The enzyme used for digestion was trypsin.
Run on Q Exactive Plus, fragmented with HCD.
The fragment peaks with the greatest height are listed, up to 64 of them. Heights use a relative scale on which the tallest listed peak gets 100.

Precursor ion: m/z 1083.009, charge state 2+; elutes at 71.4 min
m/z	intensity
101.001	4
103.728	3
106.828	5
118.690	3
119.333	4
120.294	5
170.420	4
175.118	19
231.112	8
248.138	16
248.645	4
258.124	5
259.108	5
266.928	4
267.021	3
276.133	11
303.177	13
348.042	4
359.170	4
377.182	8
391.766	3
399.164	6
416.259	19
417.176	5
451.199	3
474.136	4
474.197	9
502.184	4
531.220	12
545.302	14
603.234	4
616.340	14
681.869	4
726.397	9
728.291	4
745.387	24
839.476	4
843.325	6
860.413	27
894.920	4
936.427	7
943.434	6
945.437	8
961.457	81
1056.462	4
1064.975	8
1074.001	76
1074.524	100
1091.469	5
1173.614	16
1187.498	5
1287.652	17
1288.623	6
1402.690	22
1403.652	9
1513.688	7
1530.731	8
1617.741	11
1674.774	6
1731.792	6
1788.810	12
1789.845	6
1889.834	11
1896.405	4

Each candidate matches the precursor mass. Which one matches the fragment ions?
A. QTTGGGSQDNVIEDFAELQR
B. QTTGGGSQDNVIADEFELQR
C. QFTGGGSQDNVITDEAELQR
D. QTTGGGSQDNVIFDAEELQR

C, QFTGGGSQDNVITDEAELQR. b and y ions that find a matching peak: 5 for A, 5 for B, 22 for C and 6 for D.

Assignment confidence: 0.99
Explained peaks:
- y9+, 1074.524
- y8+, 961.457
- p-H2O++, 1074.001
- y7+, 860.413
- y6+, 745.387
- y12+, 1402.690
- y1+, 175.118
- y3+, 416.259
- y11+, 1287.652
- y10+, 1173.614
- a2+, 248.138
- y4+, 545.302
- y5+, 616.340
- y2+, 303.177
- b6-NH3+, 531.220
- y17+, 1788.810
- b2+, 276.133
- y14+, 1617.741
- b5-NH3+, 474.197
- b3+, 377.182
- y18++, 945.437
- y13+, 1530.731
- y18-H2O++, 936.427
- y13-NH3+, 1513.688
- y8-H2O+, 943.434
- y16+, 1731.792
- y15+, 1674.774
- b11+, 1091.469
- b2-H2O+, 258.124
- b2-NH3+, 259.108
- b4-NH3+, 417.176
- y17++, 894.920
- b3-H2O+, 359.170